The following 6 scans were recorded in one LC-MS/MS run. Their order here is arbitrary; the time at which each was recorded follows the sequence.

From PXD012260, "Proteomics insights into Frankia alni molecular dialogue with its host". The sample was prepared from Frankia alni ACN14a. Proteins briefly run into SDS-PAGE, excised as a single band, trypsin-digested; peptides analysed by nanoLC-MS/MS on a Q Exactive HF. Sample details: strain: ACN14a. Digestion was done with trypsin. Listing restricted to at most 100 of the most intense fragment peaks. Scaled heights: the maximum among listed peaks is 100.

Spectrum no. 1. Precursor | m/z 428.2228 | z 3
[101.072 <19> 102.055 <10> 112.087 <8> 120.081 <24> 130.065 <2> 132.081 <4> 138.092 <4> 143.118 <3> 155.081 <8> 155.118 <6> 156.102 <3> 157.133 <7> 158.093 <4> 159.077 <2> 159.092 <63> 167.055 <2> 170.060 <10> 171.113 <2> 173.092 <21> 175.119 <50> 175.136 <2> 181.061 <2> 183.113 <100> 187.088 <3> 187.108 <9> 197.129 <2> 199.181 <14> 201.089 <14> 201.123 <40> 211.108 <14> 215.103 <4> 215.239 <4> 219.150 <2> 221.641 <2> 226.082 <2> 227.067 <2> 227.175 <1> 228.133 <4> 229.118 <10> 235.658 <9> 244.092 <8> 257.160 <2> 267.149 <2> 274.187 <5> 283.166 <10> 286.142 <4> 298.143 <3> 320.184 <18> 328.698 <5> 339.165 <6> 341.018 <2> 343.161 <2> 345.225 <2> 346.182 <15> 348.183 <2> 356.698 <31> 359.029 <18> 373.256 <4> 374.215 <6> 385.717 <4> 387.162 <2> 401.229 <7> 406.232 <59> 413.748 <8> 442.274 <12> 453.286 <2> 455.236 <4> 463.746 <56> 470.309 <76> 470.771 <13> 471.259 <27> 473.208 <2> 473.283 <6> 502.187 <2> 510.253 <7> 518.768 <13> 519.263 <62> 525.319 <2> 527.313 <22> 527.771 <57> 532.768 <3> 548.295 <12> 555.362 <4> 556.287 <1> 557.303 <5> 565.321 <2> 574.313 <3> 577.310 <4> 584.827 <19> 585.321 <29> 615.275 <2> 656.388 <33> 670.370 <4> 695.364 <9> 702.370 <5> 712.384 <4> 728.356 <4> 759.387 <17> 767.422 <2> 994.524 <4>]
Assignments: 175.119: y1+, 565.321: y4+, 283.166: y4++, 712.384: y5+, 356.698: y5++, 406.232: y6++, 463.746: y7++, 527.771: y8++, 577.310: y9++, 229.118: b2+, 158.093: y1-NH3+, 401.229: y3-NH3+, 548.295: y4-NH3+, 695.364: y5-NH3+, 348.183: y5-NH3++, 455.236: y7-NH3++, 518.768: y8-H2O++, 519.263: y8-NH3++, 211.108: b2-H2O+, 339.165: b3-H2O+, 102.055: a1+, 201.123: a2+, 343.161: int(VQD), 101.072: immonium Q, 112.087: immonium R-NH3, 120.081: immonium F
Sequence: EVQDVFFSRR, firm
Eluted at 37.2 min

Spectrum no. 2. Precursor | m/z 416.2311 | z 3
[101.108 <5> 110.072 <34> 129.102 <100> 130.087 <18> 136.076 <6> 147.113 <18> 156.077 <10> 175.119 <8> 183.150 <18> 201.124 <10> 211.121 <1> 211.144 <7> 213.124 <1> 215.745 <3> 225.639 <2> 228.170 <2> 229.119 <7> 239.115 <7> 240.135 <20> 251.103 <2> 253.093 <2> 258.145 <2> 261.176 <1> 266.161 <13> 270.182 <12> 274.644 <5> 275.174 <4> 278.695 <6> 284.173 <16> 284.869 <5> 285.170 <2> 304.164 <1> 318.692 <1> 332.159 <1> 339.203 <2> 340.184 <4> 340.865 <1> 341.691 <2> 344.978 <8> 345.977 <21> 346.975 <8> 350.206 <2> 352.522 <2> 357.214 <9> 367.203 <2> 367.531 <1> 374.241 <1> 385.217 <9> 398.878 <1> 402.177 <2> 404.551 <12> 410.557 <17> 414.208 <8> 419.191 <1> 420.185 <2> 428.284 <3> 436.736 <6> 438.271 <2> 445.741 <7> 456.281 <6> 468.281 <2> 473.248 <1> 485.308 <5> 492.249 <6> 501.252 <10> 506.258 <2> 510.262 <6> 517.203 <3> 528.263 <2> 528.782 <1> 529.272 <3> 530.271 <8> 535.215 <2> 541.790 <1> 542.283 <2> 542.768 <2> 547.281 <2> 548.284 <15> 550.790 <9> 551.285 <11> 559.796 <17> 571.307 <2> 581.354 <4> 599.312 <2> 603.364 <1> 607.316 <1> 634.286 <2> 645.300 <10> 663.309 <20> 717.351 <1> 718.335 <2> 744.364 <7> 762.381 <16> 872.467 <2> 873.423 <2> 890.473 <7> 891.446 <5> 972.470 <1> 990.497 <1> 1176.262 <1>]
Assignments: 147.113: y1+, 284.173: y2+, 385.217: y3+, 548.284: y4+, 274.644: y4++, 663.309: y5+, 332.159: y5++, 762.381: y6+, 890.473: y7+, 445.741: y7++, 510.262: y8++, 559.796: y9++, 228.170: b2+, 357.214: b3+, 485.308: b4+, 350.206: b6++, 550.790: b9++, 129.102: y1-H2O+, 130.087: y1-NH3+, 266.161: y2-H2O+, 530.271: y4-H2O+, 645.300: y5-H2O+, 744.364: y6-H2O+, 872.467: y7-H2O+, 436.736: y7-H2O++, 501.252: y8-H2O++, 551.285: y9-NH3++, 211.144: b2-NH3+, 339.203: b3-H2O+, 340.184: b3-NH3+, 468.281: b4-NH3+, 341.691: b6-NH3++, 541.790: b9-H2O++, 542.283: b9-NH3++, 101.108: a1+, 410.557: precursor-NH3+++, 201.124: int(VE-CO), 211.121: int(TH-CO), 229.119: int(VE), 239.115: int(TH), 240.135: int(EK-H2O), 258.145: int(EK), 402.177: int(YTH), 456.281: int(VEKV), 506.258: int(KVDY), 517.203: int(DYTH), 110.072: immonium H, 136.076: immonium Y
Sequence: KVEKVDYTHK, firm
Eluted at 6.5 min

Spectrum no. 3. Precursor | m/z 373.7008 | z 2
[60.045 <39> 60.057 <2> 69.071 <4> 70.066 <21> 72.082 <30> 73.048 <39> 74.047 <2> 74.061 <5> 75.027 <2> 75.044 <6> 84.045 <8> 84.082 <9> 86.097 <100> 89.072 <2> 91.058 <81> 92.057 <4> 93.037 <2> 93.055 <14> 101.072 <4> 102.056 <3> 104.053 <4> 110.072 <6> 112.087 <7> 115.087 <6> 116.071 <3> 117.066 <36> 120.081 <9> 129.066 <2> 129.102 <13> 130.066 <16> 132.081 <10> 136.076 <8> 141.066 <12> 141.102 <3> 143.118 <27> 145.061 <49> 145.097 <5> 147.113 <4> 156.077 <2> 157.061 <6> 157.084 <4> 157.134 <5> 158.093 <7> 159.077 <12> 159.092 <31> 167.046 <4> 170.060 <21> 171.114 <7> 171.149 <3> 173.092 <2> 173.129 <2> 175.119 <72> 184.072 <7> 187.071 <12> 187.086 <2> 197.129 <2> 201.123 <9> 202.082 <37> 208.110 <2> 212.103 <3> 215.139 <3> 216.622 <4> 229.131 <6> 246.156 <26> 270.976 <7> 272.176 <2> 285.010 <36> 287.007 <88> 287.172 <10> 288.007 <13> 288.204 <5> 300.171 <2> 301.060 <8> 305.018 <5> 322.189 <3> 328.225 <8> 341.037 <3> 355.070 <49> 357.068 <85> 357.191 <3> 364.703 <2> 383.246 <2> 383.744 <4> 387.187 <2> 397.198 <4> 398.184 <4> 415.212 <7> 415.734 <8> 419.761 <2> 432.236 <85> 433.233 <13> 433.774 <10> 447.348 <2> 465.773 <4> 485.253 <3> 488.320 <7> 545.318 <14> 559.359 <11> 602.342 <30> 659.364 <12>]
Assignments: 175.119: y1+, 246.156: y2+, 432.236: y3+, 545.318: y4+, 602.342: y5+, 659.364: y6+, 145.061: b2+, 202.082: b3+, 158.093: y1-NH3+, 229.131: y2-NH3+, 415.212: y3-NH3+, 184.072: b3-H2O+, 60.045: a1+, 117.066: a2+, 357.191: int(GLW), 86.097: immonium L/I, 112.087: immonium R-NH3, 159.092: immonium W
Sequence: SGGLWAR, firm
Eluted at 29.0 min

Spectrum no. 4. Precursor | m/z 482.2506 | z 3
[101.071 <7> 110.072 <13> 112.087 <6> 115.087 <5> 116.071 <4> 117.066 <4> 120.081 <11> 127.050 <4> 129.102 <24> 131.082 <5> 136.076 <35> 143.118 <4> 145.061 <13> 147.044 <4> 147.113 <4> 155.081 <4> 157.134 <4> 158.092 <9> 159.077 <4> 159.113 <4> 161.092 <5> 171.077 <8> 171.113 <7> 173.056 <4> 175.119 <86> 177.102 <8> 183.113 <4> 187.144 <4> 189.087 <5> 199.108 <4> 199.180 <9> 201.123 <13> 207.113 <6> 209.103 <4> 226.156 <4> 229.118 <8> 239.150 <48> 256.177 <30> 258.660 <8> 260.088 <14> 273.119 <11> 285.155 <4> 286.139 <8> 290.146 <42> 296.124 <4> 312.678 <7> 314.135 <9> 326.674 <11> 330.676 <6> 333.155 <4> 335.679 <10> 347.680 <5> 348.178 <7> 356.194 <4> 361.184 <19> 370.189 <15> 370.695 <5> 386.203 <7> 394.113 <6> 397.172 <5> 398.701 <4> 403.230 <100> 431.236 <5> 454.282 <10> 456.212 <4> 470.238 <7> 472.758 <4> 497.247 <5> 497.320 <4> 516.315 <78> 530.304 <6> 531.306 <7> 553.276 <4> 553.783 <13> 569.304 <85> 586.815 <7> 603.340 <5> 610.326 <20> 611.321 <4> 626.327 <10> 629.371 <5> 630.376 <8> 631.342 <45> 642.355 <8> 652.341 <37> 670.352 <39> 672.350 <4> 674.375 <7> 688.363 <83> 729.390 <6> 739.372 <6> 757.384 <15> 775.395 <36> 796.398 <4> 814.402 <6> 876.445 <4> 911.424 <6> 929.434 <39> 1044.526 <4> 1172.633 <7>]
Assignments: 175.119: y1+, 290.146: y2+, 403.230: y3+, 516.315: y4+, 258.660: y4++, 631.342: y5+, 688.363: y6+, 775.395: y7+, 876.445: y8+, 256.177: b2+, 454.282: b4+, 569.304: b5+, 285.155: b5++, 670.352: b6+, 335.679: b6++, 757.384: b7+, 814.402: b8+, 929.434: b9+, 158.092: y1-NH3+, 273.119: y2-NH3+, 386.203: y3-NH3+, 239.150: b2-NH3+, 120.081: b2-NH3++, 652.341: b6-H2O+, 326.674: b6-H2O++, 739.372: b7-H2O+, 370.189: b7-H2O++, 796.398: b8-H2O+, 398.701: b8-H2O++, 911.424: b9-H2O+, 456.212: b9-H2O++, 642.355: a6+, 729.390: a7+, 117.066: int(SG-CO), 127.050: int(SG-H2O), 145.061: int(SG), 161.092: int(TS-CO), 171.077: int(TS-H2O), 171.113: int(PT-CO), 173.056: int(GD), 189.087: int(TS), 199.108: int(PT), 201.123: int(DL-CO), 229.118: int(DL), 260.088: int(SGD), 286.139: int(GDL), 296.124: int(PTD-H2O), 314.135: int(PTD), 470.238: int(RPTD), 112.087: immonium R-NH3
Sequence: VRPTDTSGDLLDR, firm
Probably co-isolated: GFQVVAGQR (2+, m/z 481.26): 333.155: b3+, 431.236: y4+, 530.304: y5+, 629.371: y6+
Eluted at 28.1 min

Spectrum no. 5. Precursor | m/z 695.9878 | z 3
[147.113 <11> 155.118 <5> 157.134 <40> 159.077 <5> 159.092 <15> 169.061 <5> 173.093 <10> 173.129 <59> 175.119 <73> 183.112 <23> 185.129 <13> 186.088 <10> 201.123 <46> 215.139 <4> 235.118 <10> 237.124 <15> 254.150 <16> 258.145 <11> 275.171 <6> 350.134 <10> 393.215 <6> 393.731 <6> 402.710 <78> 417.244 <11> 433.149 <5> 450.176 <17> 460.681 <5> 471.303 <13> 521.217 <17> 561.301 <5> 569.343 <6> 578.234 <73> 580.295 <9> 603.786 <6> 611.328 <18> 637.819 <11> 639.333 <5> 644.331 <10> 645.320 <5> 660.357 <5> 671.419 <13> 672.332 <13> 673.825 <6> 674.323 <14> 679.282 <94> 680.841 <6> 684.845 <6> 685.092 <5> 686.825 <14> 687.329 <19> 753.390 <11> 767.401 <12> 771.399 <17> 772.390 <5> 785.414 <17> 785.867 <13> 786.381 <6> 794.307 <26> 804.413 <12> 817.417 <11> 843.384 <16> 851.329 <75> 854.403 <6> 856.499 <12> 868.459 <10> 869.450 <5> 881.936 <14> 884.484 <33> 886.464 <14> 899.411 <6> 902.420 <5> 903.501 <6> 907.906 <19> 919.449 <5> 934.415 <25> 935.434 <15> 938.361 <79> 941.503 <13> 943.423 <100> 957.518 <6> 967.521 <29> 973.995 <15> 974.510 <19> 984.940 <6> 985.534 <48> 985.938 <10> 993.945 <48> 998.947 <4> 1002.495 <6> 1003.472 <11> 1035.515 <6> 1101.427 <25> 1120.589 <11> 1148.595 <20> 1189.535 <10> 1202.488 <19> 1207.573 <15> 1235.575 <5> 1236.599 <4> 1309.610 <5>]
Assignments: 175.119: y1+, 450.176: y3+, 521.217: y4+, 578.234: y5+, 679.282: y6+, 794.307: y7+, 851.329: y8+, 938.361: y9+, 1101.427: y10+, 785.867: y14++, 843.384: y15++, 907.906: y16++, 943.423: y17++, 993.945: y18++, 201.123: b2+, 672.332: b6+, 771.399: b7+, 884.484: b8+, 985.534: b9+, 1148.595: b10+, 433.149: y3-NH3+, 460.681: y9-H2O++, 934.415: y17-H2O++, 984.940: y18-H2O++, 183.112: b2-H2O+, 254.150: b3-H2O+, 753.390: b7-H2O+, 967.521: b9-H2O+, 637.819: b12-H2O++, 173.129: a2+, 159.077: int(TG), 173.093: int(TA), 215.139: int(LT)
Sequence: VTAEDRVLTYSGDTGAC[+57.0215]DR, firm
Eluted at 31.8 min

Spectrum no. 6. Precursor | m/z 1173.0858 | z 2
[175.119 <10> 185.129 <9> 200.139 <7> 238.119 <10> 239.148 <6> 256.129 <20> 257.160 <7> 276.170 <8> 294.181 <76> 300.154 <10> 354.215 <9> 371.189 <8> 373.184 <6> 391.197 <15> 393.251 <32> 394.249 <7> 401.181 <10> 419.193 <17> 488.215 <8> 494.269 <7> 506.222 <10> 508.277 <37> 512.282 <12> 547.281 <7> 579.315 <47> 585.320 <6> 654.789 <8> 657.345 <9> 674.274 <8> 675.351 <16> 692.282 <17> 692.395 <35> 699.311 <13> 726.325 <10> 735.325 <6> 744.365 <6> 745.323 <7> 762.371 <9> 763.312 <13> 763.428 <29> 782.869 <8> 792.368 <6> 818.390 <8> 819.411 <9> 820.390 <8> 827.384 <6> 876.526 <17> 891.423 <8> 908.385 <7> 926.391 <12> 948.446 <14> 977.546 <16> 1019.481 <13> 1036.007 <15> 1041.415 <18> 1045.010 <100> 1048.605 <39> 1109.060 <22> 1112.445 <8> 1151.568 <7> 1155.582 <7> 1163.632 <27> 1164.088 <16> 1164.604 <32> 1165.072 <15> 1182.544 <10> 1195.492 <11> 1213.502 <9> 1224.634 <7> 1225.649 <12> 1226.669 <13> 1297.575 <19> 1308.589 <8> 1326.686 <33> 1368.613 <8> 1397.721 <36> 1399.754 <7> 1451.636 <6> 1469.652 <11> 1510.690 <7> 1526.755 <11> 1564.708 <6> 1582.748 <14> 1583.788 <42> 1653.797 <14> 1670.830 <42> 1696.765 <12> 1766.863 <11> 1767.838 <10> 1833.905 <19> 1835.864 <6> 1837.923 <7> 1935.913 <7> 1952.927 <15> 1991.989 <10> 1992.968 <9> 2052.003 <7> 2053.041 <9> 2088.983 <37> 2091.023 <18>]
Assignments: 294.181: y2+, 393.251: y3+, 508.277: y4+, 579.315: y5+, 692.395: y6+, 763.428: y7+, 876.526: y8+, 1048.605: y10+, 1163.632: y11+, 1326.686: y12+, 1397.721: y13+, 1526.755: y14+, 1583.788: y15+, 1670.830: y16+, 1833.905: y17+, 1991.989: y19+, 2088.983: y20+, 1045.010: y20++, 1109.060: y21++, 257.160: b3+, 354.215: b4+, 512.282: b6+, 675.351: b7+, 762.371: b8+, 819.411: b9+, 948.446: b10+, 1019.481: b11+, 1182.544: b12+, 1297.575: b13+, 1368.613: b14+, 1469.652: b15+, 735.325: b15++, 1582.748: b16+, 1653.797: b17+, 827.384: b17++, 1766.863: b18+, 1837.923: b19+, 1952.927: b20+, 2052.003: b21+, 276.170: y2-H2O+, 1036.007: y20-H2O++, 239.148: b3-H2O+, 494.269: b6-H2O+, 657.345: b7-H2O+, 744.365: b8-H2O+, 1451.636: b15-H2O+, 726.325: b15-H2O++, 1564.708: b16-H2O+, 782.869: b16-H2O++, 818.390: b17-H2O++, 1935.913: b20-NH3+, 1164.088: precursor-H2O++, 185.129: int(LA), 200.139: int(AK), 238.119: int(PGT-H2O), 256.129: int(PGT), 300.154: int(LAD), 419.193: int(PGTY), 506.222: int(PGTYS)
Sequence: GAKPGTYSGEAYDATLALADVFK, firm
Eluted at 55.9 min